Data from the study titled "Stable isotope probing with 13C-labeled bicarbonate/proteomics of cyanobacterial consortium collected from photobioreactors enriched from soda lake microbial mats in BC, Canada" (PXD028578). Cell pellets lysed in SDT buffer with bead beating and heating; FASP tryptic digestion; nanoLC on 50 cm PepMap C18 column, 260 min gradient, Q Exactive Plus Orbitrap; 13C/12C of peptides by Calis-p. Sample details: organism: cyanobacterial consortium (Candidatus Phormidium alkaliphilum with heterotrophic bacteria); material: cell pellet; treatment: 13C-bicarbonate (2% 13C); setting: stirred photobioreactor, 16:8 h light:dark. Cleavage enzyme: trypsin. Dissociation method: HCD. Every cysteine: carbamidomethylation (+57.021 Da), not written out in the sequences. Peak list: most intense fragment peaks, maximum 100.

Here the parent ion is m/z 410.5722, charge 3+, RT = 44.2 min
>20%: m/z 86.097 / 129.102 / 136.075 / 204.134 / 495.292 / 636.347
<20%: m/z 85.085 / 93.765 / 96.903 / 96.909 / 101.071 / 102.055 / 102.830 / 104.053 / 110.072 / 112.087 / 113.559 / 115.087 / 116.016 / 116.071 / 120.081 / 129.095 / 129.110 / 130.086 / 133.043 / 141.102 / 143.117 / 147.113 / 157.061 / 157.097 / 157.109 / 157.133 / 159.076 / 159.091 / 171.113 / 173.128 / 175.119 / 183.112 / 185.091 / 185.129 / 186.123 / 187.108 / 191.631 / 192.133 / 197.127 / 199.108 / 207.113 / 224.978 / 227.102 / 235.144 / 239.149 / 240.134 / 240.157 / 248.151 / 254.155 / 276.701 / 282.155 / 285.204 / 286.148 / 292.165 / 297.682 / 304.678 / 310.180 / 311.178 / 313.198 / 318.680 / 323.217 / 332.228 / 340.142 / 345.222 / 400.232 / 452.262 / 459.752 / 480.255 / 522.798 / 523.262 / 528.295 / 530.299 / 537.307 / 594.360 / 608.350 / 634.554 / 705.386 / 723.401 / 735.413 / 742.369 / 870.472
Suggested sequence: GVRPPEVYKGK (prob. 99%)
Theoretical neutral mass: 1228.6928 Da; Precursor mass error: +1.6 ppm; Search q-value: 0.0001; Order taken from the database: G1-V2
Peak identities: 102.055 = immonium E, 112.087 = immonium R-NH3, 129.102 = a2, 130.086 = y1-NH3, 136.075 = immonium Y, 147.113 = y1, 157.097 = b2, 186.123 = y2-H2O, 187.108 = y2-NH3, 199.108 = int PE-CO, 204.134 = y2, 227.102 = int PE, 248.151 = y4^2, 254.155 = b5^2, 285.204 = a3, 292.165 = int YK, 297.682 = y5^2, 313.198 = b3, 318.680 = b6^2, 332.228 = y3, 480.255 = int RPPE, 495.292 = y4, 528.295 = y9-H2O^2, 537.307 = y9^2, 594.360 = y5, 608.350 = a6, 636.347 = b6, 705.386 = y6-H2O, 723.401 = y6, 735.413 = b7